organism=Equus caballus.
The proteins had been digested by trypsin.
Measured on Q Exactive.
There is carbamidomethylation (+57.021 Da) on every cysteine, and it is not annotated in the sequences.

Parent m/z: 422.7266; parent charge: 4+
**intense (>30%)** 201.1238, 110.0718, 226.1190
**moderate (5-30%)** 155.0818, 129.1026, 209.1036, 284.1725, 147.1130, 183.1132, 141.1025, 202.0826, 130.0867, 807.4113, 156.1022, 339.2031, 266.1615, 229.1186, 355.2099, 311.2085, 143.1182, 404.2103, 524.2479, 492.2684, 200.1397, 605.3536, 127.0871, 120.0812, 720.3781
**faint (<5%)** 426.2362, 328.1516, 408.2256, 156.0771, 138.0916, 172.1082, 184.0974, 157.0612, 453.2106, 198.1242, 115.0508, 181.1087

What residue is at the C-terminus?
K, that is, lysine.

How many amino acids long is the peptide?
It contains 16 residues.

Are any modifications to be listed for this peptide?
None to report.

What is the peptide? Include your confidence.
DLPGALSNLSDLHAHK
Confidence: 99%

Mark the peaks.
201.12 = a2, 110.07 = imm. H, 226.12 = int PGA, 155.08 = int PG, 129.10 = y1-H2O, 209.10 = int HA, 284.17 = y2, 147.11 = y1, 202.08 = int SN, 130.09 = y1-NH3, 807.41 = y7, 339.20 = int LPGA, 266.16 = y2-H2O, 229.12 = b2, 355.21 = y3, 404.21 = y7^2, 492.27 = y4, 605.35 = y5, 127.09 = int PG-CO, 720.38 = y6, 426.24 = int PGALS, 453.21 = int SDLH, 181.11 = int HA-CO